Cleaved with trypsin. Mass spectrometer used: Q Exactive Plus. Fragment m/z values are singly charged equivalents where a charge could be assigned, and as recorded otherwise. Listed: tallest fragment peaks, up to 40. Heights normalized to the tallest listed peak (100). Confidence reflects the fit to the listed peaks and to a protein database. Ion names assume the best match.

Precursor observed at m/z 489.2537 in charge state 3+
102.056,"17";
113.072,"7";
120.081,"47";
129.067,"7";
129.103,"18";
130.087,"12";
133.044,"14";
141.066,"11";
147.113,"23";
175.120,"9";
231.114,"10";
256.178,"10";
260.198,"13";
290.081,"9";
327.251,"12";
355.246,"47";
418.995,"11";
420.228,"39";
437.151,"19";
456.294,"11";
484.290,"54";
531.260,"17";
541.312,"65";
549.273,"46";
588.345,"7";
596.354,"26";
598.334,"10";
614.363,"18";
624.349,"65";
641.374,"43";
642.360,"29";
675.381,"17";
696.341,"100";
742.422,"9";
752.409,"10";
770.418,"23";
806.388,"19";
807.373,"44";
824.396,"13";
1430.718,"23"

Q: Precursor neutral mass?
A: 1464.739 Da. Working: subtract the proton mass 1.00728 from the m/z, then multiply by 3.

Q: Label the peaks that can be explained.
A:
ion	m/z
y1 +K	147.113
y2 +L	260.198
y3 +C(+57.02)	420.228
y4 +E	549.273
y5 +F	696.341
y6 +Q	824.396
b2 +RV	256.178
b3 +V	355.246
b4 +E	484.290
b5 +G	541.312
b6 +T	642.360
b7 +Q	770.418
y1-H2O	129.103
y1-NH3	130.087
y4-H2O	531.260
y6-H2O	806.388
y6-NH3	807.373
b6-H2O	624.349
b7-H2O	752.409
a3	327.251
a4	456.294
a6	614.363
a7	742.422
int(EC(+57.02))	290.081
int(FEC(+57.02))	437.151
E immonium	102.056
F immonium	120.081
C(cam) immonium	133.044

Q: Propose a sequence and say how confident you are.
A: RVVEGTQFEC(+57.02)LK
Probability: 99%
Could also be: nothing close

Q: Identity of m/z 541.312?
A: The m/z 541.312 peak is b5, meaning the first 5 residues (RVVEG), charge 1+.

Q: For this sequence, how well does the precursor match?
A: Taking 489.2538 as the calculated m/z, the error equals -0.2 ppm.